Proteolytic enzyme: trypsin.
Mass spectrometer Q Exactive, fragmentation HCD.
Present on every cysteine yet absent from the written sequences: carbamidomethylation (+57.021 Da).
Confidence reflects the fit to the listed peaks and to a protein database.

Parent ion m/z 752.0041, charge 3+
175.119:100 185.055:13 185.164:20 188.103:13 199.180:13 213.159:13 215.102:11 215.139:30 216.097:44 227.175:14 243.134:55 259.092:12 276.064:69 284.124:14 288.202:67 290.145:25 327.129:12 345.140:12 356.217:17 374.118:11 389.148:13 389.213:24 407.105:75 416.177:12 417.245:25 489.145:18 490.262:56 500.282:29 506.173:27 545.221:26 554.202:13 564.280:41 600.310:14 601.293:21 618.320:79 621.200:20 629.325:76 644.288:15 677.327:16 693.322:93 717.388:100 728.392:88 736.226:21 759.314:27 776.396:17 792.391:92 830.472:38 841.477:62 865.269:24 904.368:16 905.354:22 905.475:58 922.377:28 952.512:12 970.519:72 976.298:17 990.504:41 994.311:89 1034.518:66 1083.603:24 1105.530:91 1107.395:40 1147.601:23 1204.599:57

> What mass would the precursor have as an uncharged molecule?
Subtract 1.00728 from the m/z and multiply the result by 3: 2252.990 Da.

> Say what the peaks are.
175.12 y1, 276.06 b2, 288.20 y2, 356.22 int ELL, 374.12 int DEE, 407.11 b3, 417.25 y3, 489.15 int DDEE, 500.28 y4-CH4SO, 506.17 b4, 564.28 y4, 621.20 b5, 629.33 y5-CH4SO, 693.32 y5, 728.39 y6-CH4SO, 736.23 b6, 792.39 y6, 841.48 y7-CH4SO, 865.27 b7, 905.48 y7, 970.52 y8-CH4SO, 976.30 b8-H2O, 994.31 b8, 1034.52 y8, 1083.60 y9-CH4SO, 1107.40 b9, 1147.60 y9

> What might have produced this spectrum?
CDMVDDEELLELVEM(+15.99)EIR (high)

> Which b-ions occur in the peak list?
b2, b3, b4, b5, b6, b7, b8 and b9.